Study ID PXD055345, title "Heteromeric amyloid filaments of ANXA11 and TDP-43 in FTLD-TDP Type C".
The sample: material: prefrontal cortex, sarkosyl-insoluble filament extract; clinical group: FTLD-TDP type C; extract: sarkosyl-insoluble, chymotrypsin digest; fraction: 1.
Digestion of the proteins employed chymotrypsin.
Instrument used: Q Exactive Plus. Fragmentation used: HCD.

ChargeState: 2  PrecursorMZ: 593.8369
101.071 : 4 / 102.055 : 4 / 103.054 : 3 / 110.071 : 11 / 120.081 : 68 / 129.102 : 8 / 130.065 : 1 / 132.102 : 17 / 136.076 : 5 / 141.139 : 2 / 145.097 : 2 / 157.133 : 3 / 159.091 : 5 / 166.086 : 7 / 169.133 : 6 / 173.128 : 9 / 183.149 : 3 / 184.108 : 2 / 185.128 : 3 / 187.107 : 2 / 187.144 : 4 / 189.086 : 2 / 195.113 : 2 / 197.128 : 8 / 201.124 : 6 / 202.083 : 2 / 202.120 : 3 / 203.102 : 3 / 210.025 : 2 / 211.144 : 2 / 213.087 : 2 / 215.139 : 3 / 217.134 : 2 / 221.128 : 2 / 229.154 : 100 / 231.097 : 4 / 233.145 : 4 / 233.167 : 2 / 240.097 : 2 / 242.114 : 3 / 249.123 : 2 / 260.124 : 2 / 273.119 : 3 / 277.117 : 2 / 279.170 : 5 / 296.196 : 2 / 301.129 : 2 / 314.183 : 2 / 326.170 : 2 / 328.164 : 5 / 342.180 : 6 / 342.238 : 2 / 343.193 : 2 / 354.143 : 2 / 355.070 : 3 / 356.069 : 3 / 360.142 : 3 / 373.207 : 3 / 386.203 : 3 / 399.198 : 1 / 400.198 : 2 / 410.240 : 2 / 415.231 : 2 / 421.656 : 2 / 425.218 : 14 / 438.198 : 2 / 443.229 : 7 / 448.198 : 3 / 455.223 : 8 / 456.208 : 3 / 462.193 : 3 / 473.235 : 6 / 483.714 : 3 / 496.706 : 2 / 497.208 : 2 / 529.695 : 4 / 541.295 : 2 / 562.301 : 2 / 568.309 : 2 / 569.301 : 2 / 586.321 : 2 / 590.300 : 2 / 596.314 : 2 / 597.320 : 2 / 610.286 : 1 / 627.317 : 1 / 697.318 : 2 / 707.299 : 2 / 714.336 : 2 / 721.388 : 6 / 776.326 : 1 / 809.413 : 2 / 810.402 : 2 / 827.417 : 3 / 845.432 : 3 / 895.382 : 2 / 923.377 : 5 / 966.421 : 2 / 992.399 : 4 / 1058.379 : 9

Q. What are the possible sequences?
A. {"SLSNAISTALPL": "secure, 99%"}

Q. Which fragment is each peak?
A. y1 (132.10); a2 (173.13); b2 (201.12); y2-H2O (211.14); y2 (229.15); STA-H2O internal (242.11); STA internal (260.12); SNA internal (273.12); y3 (342.24); AIST internal (373.21); LSNA internal (386.20); b5-H2O (455.22); b5-NH3 (456.21); b5 (473.24); b6-H2O (568.31); b6 (586.32); b9 (845.43)